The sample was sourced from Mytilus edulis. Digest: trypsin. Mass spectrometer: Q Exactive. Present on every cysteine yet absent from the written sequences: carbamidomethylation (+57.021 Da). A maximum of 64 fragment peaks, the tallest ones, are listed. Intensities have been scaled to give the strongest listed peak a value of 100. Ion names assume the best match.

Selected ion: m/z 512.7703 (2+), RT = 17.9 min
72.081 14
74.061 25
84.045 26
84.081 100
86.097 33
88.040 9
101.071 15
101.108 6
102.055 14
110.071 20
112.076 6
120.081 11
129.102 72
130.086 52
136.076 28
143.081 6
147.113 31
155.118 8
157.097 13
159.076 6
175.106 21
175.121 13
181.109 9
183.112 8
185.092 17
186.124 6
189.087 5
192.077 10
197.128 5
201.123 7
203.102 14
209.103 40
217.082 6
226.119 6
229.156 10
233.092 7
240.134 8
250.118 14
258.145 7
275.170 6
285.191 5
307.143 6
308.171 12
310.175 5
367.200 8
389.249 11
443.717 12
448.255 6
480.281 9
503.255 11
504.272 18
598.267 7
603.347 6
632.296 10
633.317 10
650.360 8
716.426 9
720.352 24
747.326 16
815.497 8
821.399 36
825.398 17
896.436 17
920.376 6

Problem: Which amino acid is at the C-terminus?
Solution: Lysine, i.e. K.

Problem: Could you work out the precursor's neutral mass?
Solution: A neutral mass of 1023.526 Da follows from (m/z − 1.00728) × 2.

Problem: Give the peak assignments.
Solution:
  147.113 y(1) +K
  310.175 y(2) +Y
  367.200 y(3) +G
  480.281 y(4) +L
  825.398 y(7) +SEE
  896.436 y(8) +A
  129.102 y(1)-H2O
  130.086 y(1)-NH3
  720.352 y(6)-H2O
  183.112 b(2)-NH3
  101.108 a(1)
  84.045 imm(E-H2O)
  84.081 imm(K-NH3)
  86.097 imm(L/I)
  102.055 imm(E)
  136.076 imm(Y)

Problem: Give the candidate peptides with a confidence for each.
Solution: KASEELGYK
Confidence: near certain, 99%

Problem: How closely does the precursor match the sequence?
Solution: That is an error of +2.3 ppm, since the calculated m/z is 512.7691.

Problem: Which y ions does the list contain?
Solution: y1, y2, y3, y4, y7 and y8.

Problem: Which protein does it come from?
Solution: Glucose dehydrogenase [FAD, quinone] (MEDL_35657, A0A8S3SND2), residues 37 to 45.

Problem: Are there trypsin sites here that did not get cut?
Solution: It contains 1, located after K1.